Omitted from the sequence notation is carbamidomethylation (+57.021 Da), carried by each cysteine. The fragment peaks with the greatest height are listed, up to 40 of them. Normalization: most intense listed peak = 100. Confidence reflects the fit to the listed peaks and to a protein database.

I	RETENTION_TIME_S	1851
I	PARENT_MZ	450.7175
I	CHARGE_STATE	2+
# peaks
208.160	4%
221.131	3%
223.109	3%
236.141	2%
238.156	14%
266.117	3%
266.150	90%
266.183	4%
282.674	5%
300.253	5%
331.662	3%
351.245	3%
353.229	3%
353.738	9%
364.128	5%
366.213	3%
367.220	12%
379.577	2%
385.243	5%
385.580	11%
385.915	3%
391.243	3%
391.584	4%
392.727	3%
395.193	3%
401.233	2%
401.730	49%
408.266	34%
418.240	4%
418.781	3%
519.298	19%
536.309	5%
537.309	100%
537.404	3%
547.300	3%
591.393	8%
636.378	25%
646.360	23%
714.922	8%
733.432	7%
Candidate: S[+79.9663]PVEGLGR[+6.0201] 0.99
Modified residues: phosphorylation on S1 and a heavy SILAC label on R8
Formula: C28[13C]6H60N11O15P
Calculated monoisotopic mass: 899.4209 Da
Precursor mass error: -0.5 ppm
Backbone bonds with an ion: 5 of 7
From protein: U5 small nuclear ribonucleoprotein TSSC4 (TSSC4, Q9Y5U2)
Protein positions: 132-139
Neutral mass: 899.420 Da
Residues whose order the peaks leave open: L6-R8
Peaks accounted for:
b3-H3PO4 266.150
y3 351.245
b3 364.128
y7 2+ 367.220
y4-NH3 391.243
b4-H3PO4 395.193
precursor-H3PO4 2+ 401.730
y4 408.266
y5-H2O 519.298
y5 537.309
y6 636.378
y7 733.432

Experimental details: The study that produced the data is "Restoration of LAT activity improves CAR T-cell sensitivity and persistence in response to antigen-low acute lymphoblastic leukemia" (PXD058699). The specimen is from Homo sapiens. Conditions of this sample: strain: Jurkat (CD22BBz CAR clone) co-incubated with NALM6; material: cells; time: 15 min co-incubation; extract: phosphopeptides (TiO2 and Fe-NTA enrichment); fraction: high pH fraction 5. Proteins were digested with trypsin. Mass spectrometer Q Exactive HF-X, fragmentation HCD.